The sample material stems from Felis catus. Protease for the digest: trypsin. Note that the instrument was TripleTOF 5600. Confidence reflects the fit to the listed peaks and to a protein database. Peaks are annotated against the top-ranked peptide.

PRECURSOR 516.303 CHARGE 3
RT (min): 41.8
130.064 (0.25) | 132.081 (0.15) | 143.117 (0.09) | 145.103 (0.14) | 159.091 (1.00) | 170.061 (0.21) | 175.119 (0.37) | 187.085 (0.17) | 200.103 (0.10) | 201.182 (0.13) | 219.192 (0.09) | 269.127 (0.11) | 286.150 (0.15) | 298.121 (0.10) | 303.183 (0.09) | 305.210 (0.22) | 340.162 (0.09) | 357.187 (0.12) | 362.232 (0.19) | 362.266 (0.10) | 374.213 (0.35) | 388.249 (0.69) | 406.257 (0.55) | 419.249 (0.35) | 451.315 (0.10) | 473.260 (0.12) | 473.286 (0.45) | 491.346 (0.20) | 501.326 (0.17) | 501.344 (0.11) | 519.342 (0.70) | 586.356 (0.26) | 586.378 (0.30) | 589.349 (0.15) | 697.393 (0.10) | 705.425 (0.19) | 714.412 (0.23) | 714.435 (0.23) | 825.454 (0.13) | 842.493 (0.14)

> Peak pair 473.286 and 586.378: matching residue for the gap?
Difference 113.092, in line with leucine or isoleucine (L/I) (residue mass 113.084).

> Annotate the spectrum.
175.119	y1
303.183	y2
374.213	y3
473.286	y4
586.378	y5
714.435	y6
842.493	y7
406.257	b1
519.342	b2
705.425	b3
286.150	y2-NH3
357.187	y3-NH3
697.393	y6-NH3
825.454	y7-NH3
501.326	b2-H2O
491.346	a2
200.103	internal AQ
159.091	Imm-W

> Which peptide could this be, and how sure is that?
(itraq8)-TLWQQLVAQR
Chance of being right: 99%